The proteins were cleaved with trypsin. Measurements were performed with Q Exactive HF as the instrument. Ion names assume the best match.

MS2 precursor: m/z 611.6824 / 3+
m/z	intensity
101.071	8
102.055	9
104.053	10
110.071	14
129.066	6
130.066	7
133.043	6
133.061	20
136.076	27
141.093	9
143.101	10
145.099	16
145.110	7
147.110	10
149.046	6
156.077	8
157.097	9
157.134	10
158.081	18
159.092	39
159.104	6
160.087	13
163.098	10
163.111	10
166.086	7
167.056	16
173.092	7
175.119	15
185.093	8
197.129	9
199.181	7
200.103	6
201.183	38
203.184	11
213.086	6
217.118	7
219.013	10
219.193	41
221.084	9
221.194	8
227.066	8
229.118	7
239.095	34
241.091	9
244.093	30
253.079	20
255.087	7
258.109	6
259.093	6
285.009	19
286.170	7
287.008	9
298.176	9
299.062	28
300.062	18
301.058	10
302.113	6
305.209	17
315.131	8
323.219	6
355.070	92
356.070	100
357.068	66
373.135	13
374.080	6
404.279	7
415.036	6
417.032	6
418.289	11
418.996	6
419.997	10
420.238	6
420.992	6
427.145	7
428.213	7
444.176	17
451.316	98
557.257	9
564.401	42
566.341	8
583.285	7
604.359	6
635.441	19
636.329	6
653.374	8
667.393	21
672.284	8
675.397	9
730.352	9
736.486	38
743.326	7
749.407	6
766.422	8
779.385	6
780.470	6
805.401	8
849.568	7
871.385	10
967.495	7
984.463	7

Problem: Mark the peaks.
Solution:
m/z 451.316: y1 +K[iTRAQ8plex]
m/z 564.401: y2 +I
m/z 635.441: y3 +A
m/z 736.486: y4 +T
m/z 849.568: y5 +I
m/z 244.093: b2 +DQ
m/z 373.135: b3 +E
m/z 444.176: b4 +A
m/z 557.257: b5 +L
m/z 672.284: b6 +D
m/z 743.326: b7 +A
m/z 871.385: b8 +Q
m/z 984.463: b9 +L
m/z 227.066: b2-NH3
m/z 427.145: b4-NH3
m/z 315.131: int DAQ
m/z 428.213: int LDAQ
m/z 101.071: imm. Q
m/z 102.055: imm. E

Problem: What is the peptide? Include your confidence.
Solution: DQEALDAQLITAIK[iTRAQ8plex] - near certain

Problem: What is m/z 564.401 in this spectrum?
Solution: The signal at m/z 564.401 corresponds to y2, namely the last 2 residues (IK), charge 1+.

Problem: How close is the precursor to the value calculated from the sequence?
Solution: The expected m/z is 611.6805, making the error +3.0 ppm.